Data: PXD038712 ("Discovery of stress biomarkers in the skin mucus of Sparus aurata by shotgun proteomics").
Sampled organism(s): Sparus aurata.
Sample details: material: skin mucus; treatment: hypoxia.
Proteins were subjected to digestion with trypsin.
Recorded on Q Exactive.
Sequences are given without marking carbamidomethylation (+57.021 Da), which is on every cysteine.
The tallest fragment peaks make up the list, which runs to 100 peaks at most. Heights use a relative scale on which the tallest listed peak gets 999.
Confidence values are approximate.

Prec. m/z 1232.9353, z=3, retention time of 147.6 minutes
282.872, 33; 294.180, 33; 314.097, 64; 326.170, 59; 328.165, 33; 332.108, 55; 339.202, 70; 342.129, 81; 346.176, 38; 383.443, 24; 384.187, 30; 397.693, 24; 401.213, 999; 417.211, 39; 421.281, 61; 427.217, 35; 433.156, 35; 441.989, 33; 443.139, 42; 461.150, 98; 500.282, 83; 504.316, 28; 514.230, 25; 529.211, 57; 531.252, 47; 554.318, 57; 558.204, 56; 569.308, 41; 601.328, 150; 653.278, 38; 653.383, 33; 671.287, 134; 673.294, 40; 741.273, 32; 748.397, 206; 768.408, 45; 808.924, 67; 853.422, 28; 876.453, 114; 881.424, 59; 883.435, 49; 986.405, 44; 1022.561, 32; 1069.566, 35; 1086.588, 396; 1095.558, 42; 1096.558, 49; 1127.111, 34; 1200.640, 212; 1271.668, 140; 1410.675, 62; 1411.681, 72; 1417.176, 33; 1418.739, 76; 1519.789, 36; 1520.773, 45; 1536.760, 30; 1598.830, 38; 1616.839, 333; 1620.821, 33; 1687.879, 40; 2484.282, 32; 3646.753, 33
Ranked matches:
* DTDEPLPITIEVDDINDNAPTFANPLQFTVPER [confident]
PTMs: none
Mass error: -0.1 ppm
Bonds covered: 18 of 32
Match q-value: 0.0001
Protein match: Desmocollin 2 like (DSC2, A0A671Y5D2)
Species: Sparus aurata
Neutral mass: 3695.784 Da
Labelled peaks:
314.097  b3-H2O
326.170  int(VPE)
328.165  int(PTF-H2O)
332.108  b3
339.202  int(PLQ)
342.129  int(DEP)
346.176  int(PTF)
384.187  y3-NH3
401.213  y3
417.211  int(APTF)
421.281  int(PLPI)
427.217  int(TVPE)
433.156  a4
443.139  b4-H2O
461.150  b4
500.282  y4
531.252  int(PTFAN)
554.318  int(PITIE)
558.204  b5
601.328  y5
653.278  b6-H2O
653.383  int(PITIEV)
671.287  b6
748.397  y6
808.924  y14^2+
853.422  a8
876.453  y7
881.424  b8
1069.566  y9-NH3
1086.588  y9
1095.558  b10
1096.558  b10 M+1
1200.640  y10
1271.668  y11
1418.739  y12
1519.789  y13
1598.830  y14-H2O
1616.839  y14
1687.879  y15